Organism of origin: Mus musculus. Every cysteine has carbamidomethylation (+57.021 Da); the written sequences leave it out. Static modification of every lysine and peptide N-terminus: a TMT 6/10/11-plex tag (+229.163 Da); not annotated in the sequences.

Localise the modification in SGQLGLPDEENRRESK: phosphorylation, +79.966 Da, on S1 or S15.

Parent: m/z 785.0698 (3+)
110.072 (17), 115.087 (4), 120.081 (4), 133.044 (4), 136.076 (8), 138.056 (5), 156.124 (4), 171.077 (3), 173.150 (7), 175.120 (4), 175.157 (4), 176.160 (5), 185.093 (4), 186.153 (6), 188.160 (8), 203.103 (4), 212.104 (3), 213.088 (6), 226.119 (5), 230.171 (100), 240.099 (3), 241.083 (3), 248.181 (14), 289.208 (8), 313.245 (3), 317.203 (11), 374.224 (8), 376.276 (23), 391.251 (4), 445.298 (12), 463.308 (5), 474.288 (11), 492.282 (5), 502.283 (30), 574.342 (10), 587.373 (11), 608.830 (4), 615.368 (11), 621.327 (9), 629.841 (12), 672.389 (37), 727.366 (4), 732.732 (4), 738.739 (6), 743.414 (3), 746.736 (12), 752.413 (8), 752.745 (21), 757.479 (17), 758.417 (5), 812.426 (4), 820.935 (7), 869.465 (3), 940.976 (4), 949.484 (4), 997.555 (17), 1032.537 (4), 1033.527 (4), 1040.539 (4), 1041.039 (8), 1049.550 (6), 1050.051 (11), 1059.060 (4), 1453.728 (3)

The site that agrees with b3 at 502.283, b5 at 672.389 and b8 at 997.555 is S15 and not S1. site: S15 | peptide: SGQLGLPDEENRRES(ph)K.

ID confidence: 0.99
What each peak is:
230.171	intact tag
672.389	b5
502.283	b3
376.276	y1
752.745	precursor-98^3 13C
997.555	b8
445.298	y2-98
629.841	y8-98^2
317.203	b1
474.288	a3
615.368	b4
587.373	a4
574.342	y3-98
374.224	b2
752.413	precursor-98^3
289.208	a1
820.935	y12-98^2